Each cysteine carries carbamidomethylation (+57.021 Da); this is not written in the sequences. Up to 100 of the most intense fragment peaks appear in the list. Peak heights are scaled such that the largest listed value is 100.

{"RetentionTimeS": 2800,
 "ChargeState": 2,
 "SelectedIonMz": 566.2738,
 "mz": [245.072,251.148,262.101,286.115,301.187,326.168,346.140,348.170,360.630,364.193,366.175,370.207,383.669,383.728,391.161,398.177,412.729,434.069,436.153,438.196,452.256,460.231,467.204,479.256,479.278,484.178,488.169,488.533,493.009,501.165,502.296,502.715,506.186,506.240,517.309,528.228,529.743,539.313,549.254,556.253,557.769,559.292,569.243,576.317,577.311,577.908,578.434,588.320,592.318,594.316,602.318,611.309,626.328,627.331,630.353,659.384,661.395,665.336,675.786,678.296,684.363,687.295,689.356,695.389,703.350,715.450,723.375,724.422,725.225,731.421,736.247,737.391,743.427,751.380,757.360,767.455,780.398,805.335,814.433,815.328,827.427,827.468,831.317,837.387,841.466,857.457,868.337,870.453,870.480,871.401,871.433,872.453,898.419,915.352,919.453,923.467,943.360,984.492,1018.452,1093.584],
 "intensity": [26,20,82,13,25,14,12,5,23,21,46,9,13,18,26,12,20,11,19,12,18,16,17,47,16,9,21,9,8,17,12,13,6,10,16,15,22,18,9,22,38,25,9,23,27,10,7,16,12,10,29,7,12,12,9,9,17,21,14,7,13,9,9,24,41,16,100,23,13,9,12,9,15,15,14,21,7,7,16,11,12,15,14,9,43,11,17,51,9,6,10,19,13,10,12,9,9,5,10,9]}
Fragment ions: {"y2 +NE": 262.101, "y8": 1018.452, "b2 +LH": 251.148, "b3 +D": 366.175, "b4 +L": 479.256, "b5 +P": 576.317, "b6 +F": 723.375, "b7 +F": 870.453, "b8 +N": 984.492, "y2-NH3": 245.072, "y3-H2O": 391.161, "internal DLP": 326.168}
ID: LHDLPFFNE, 99%
Theoretical neutral mass: 1130.5397 Da; Precursor error: -5.8 ppm; Intensity explained: 26%; Bonds covered: 8 of 8; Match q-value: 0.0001; Source protein: NADPH-dependent FMN reductase family protein (CCNA_01605, A0A0H3C714); Residues: 38-46; Cleavage: one end was not made by the enzyme; Order not shown by the fragments: none

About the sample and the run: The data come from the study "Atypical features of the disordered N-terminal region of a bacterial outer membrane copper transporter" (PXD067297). Taxonomy: Caulobacter vibrioides NA1000. Sample details: strain: NA1000; medium: PYE. Digest: trypsin. The measurements were made on timsTOF Pro.